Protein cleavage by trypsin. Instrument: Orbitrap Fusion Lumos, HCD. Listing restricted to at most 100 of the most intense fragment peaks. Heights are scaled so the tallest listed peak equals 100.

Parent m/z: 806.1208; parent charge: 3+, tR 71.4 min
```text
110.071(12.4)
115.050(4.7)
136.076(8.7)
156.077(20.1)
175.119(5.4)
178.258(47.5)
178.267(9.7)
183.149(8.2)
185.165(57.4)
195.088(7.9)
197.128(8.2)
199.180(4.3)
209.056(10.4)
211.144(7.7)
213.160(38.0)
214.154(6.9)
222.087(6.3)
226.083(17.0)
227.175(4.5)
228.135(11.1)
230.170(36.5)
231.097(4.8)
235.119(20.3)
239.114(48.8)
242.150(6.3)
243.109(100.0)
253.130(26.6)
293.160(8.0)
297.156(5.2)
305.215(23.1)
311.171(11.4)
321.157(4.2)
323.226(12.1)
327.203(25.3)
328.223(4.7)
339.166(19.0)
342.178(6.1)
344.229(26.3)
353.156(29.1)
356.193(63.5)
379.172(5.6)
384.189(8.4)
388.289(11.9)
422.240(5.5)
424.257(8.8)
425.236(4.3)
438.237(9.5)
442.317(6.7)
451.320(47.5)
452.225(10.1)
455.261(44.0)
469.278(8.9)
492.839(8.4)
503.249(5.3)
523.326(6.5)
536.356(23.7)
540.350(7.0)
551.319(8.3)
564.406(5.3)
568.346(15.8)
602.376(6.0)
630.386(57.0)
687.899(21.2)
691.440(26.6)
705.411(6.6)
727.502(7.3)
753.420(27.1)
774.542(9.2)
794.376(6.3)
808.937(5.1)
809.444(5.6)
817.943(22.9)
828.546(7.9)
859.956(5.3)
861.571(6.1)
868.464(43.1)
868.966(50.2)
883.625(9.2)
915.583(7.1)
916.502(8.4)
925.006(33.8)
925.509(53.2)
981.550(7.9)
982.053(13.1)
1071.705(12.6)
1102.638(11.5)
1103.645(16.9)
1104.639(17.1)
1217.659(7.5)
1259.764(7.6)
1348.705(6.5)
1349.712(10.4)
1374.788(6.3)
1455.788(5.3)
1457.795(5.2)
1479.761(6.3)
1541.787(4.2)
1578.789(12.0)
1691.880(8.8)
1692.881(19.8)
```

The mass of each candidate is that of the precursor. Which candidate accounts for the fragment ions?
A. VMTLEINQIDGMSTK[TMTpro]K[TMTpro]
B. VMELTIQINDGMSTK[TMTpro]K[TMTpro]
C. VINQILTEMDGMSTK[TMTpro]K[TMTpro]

Answer: C
Series b and y, matched ions: 10 for A, 10 for B and 19 for C.

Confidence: high
Annotation: [(356.193, "internal INQ"), (185.165, "a2"), (630.386, "y6^2"), (925.509, "y11^2 iso1"), (868.966, "y10^2 iso1"), (451.320, "y1"), (455.261, "b4"), (868.464, "y10^2"), (213.160, "b2"), (925.006, "y11^2"), (753.420, "y8^2"), (327.203, "b3"), (536.356, "y4^2"), (305.215, "cleaved tag"), (817.943, "y9^2"), (687.899, "y7^2"), (568.346, "b5"), (982.053, "y12^2 iso1"), (1071.705, "y4"), (438.237, "b4-NH3"), (883.625, "y2"), (469.278, "internal INQI"), (492.839, "y3^2"), (916.502, "y11-NH3^2"), (551.319, "b5-NH3"), (981.550, "y12^2"), (1259.764, "y6"), (540.350, "a5"), (442.317, "y2^2"), (1374.788, "y7"), (809.444, "y9-H2O^2 iso1"), (859.956, "y10-NH3^2"), (808.937, "y9-H2O^2"), (328.223, "internal ILT")]